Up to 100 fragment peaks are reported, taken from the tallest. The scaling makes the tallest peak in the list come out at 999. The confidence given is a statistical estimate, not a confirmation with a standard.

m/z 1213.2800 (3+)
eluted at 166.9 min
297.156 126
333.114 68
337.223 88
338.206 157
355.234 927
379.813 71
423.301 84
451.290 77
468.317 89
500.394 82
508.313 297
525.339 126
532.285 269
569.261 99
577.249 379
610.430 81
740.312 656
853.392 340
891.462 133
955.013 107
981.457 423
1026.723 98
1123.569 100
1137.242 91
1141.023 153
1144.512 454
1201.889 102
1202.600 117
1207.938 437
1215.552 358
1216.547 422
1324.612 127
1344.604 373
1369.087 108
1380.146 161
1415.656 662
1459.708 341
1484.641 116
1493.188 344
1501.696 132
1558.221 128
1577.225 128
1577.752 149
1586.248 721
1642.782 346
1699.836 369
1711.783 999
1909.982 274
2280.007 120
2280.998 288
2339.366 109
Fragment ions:
  577.249 y4
  740.312 y5
  853.392 y6
  981.457 y7
  1144.512 y8
  1215.552 y9
  1344.604 y10
  1711.783 y14
  2280.007 y19
  355.234 b3
  468.317 b4
  525.339 b5
  1577.225 y27-NH3^2
  337.223 b3-H2O
  338.206 b3-NH3
  451.290 b4-NH3
  508.313 b5-NH3
  1909.982 b17-NH3
  955.013 b17-H2O^2
  297.156 int PAQ
  1216.547 y9+i
  2280.998 y19+i
Suggested sequence: QLLIGIQDLLNHPNIEDPAQAEAYQIYC(cam)QNR
Confidence: very likely, 90%
Mods: carbamidomethylation on C28 | Theoretical neutral mass: 3636.7995 Da | Mass error: +5.1 ppm | Bonds covered: 12 of 30 | Protein: SUMO-conjugating enzyme UBC9 (ubc-9, Q95017) | Location: 111-141 | Residues the ladder does not order: Q1-L3, I6-H12, P13-D17, P18-A21, C28-R31

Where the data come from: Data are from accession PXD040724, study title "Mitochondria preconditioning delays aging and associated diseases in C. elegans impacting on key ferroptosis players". Biological source: Caenorhabditis elegans. Experimental condition: material: whole worms; extract: tryptic digest of worm lysate. The protease used was trypsin. Spectra were acquired on Q Exactive.